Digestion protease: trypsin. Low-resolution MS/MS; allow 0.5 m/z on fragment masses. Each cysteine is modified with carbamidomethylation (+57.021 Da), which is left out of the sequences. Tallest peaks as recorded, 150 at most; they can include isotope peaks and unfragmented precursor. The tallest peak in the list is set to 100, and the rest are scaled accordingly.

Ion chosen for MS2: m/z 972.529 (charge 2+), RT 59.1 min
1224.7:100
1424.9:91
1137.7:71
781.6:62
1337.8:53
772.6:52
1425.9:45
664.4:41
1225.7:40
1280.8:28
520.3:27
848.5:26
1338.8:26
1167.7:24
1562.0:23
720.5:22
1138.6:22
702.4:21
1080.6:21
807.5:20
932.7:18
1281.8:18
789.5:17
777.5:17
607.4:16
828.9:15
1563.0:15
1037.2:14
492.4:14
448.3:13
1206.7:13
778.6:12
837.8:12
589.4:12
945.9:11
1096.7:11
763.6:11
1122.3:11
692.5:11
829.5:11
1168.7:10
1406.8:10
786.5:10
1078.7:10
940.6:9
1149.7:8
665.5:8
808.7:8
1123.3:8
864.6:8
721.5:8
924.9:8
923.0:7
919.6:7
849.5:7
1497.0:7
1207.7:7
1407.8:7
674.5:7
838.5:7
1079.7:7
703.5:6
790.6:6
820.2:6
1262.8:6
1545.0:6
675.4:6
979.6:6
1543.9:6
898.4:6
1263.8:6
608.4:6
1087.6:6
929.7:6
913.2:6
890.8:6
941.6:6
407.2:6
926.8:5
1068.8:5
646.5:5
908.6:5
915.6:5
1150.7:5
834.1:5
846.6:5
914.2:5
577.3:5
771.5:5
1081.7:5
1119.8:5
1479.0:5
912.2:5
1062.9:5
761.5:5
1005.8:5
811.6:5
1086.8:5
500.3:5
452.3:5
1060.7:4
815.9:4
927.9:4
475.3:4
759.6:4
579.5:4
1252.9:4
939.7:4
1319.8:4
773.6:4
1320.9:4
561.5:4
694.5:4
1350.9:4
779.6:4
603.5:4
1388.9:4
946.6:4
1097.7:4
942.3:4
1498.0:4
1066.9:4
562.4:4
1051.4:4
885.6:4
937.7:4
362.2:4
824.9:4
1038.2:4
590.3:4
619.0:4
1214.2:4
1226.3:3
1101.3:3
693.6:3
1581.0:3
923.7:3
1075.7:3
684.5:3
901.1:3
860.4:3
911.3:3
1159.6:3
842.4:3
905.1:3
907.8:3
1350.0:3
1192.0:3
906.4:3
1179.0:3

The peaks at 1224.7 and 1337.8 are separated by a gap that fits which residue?
Delta = 113.1; match: leucine or isoleucine (L/I) (residue mass 113.1).

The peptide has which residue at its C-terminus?
Lysine [K].

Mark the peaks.
448.3,y4
664.4,y6
777.5,y7
848.5,y8
979.6,y9
1080.6,y10
1137.7,y11
1224.7,y12
1337.8,y13
1424.9,y14
1562.0,y15
781.6,y15 2+
520.3,b5
607.4,b6
720.5,b7
807.5,b8
864.6,b9
1096.7,b11
1167.7,b12
1280.8,b13
1206.7,y12-H2O
1319.8,y13-H2O
1406.8,y14-H2O
1543.9,y15-H2O
772.6,y15-H2O 2+
589.4,b6-H2O
789.5,b8-H2O
846.6,b9-H2O
1078.7,b11-H2O
1149.7,b12-H2O
1262.8,b13-H2O
492.4,a5
692.5,a7
590.3,b6-H2O isotope
608.4,b6 isotope
665.5,y6 isotope
721.5,b7 isotope
790.6,b8-H2O isotope
808.7,b8 isotope
849.5,y8 isotope
1079.7,b11-H2O isotope
1081.7,y10 isotope
1097.7,b11 isotope
1138.6,y11 isotope
1150.7,b12-H2O isotope
1168.7,b12 isotope
1225.7,y12 isotope
1263.8,b13-H2O isotope
1281.8,b13 isotope
1320.9,y13-H2O isotope
1338.8,y13 isotope
1425.9,y14 isotope
1563.0,y15 isotope

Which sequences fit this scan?
VGILHSLSGTMAISETSLK
How sure: almost certain, 99%

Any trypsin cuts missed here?
None present.